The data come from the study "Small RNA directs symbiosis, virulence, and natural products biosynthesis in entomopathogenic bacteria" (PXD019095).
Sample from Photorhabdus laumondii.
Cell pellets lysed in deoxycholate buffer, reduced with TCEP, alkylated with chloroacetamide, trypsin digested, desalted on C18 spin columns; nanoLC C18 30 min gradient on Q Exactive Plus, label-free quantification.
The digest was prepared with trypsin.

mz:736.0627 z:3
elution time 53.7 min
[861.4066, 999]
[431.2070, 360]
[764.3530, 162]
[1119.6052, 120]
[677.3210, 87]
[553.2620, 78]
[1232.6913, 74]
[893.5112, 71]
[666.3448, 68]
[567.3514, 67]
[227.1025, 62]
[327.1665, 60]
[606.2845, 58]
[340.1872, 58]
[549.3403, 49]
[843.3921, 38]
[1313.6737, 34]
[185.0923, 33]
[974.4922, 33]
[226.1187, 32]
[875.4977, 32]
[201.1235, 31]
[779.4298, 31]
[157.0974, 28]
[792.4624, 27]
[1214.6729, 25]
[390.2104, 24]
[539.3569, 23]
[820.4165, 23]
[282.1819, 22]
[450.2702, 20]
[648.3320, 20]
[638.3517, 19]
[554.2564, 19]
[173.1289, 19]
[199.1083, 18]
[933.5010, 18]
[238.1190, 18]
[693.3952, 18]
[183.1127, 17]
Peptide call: VTVGPLPQTPELIPSASEQSR
Posterior probability: 99%
Other possibilities: n/a
Mods: none
Theoretical neutral mass: 2205.1641 Da
Error: +1.0 ppm
Protein's organism: Photorhabdus laumondii
Measured neutral mass: 2205.166 Da
Peak assignments:
[861.4066, 999] = y8
[431.2070, 360] = y8++
[764.3530, 162] = y7
[1119.6052, 120] = b11
[677.3210, 87] = y6
[553.2620, 78] = internal PQTPE
[1232.6913, 74] = b12
[893.5112, 71] = b9
[666.3448, 68] = internal PQTPEL
[567.3514, 67] = b6
[227.1025, 62] = internal PE
[327.1665, 60] = internal PQT
[606.2845, 58] = y5
[340.1872, 58] = internal PEL
[549.3403, 49] = b6-H2O
[843.3921, 38] = y8-H2O
[1313.6737, 34] = y12
[185.0923, 33] = internal PS
[974.4922, 33] = y9
[226.1187, 32] = internal PQ
[875.4977, 32] = b9-H2O
[201.1235, 31] = b2
[779.4298, 31] = ?
[157.0974, 28] = internal VG
[792.4624, 27] = b8
[1214.6729, 25] = b12-H2O
[390.2104, 24] = y3
[539.3569, 23] = a6
[820.4165, 23] = y15++
[282.1819, 22] = b3-H2O
[450.2702, 20] = ?
[648.3320, 20] = y12-H2O++
[638.3517, 19] = ?
[554.2564, 19] = internal PQTPE M+1
[173.1289, 19] = a2
[199.1083, 18] = internal TP
[933.5010, 18] = ?
[238.1190, 18] = ?
[693.3952, 18] = ?
[183.1127, 17] = b2-H2O